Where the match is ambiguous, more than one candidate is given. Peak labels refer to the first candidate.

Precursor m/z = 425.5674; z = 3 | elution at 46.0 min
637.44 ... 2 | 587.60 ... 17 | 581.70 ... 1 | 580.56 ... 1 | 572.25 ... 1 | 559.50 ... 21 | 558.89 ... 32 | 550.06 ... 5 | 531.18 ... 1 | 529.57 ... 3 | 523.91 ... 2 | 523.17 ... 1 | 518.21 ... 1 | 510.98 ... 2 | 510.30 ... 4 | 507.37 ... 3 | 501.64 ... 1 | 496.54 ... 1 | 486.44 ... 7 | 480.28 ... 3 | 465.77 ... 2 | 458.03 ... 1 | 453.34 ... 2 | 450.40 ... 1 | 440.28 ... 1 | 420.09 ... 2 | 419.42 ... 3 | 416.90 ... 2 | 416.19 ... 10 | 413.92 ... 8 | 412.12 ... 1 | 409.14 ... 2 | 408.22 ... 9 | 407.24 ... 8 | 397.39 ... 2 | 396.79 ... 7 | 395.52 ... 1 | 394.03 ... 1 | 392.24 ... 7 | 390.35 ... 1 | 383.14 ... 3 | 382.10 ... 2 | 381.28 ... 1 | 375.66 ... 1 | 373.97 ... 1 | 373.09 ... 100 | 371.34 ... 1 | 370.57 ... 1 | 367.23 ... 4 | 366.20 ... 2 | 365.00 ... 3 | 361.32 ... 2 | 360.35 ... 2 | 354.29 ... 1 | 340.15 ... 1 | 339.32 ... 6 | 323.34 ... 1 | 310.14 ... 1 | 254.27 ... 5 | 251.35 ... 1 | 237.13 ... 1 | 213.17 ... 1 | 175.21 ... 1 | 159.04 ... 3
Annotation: y4 at 507.37 | y4²⁺ at 254.27 | y6²⁺ +GL at 339.32 | y7²⁺ +N[Deamidated] at 396.79 | y8²⁺ +L at 453.34 | y9²⁺ +N at 510.30 | y10²⁺ +P at 558.89 | y10³⁺ at 373.09 | y11²⁺ +G at 587.60 | b2 +TG at 159.04
Best match: TGPNLN[Deamidated]GLFGRK, probability 95%
Mods: deamidation on N6 | Formula: C56H91N17O17 | Bonds covered: 7 of 11 | Measured neutral mass: 1273.680 Da | Order not shown by the fragments: G7-L8, F9-K12

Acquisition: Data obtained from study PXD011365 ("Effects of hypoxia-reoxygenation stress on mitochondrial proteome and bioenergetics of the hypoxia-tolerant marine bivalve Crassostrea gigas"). Source species: Magallana gigas. Experimental condition: material: gill mitochondria. Digestion: trypsin. Fragmentation by CID. Fragment m/z values are accurate only to about 0.5.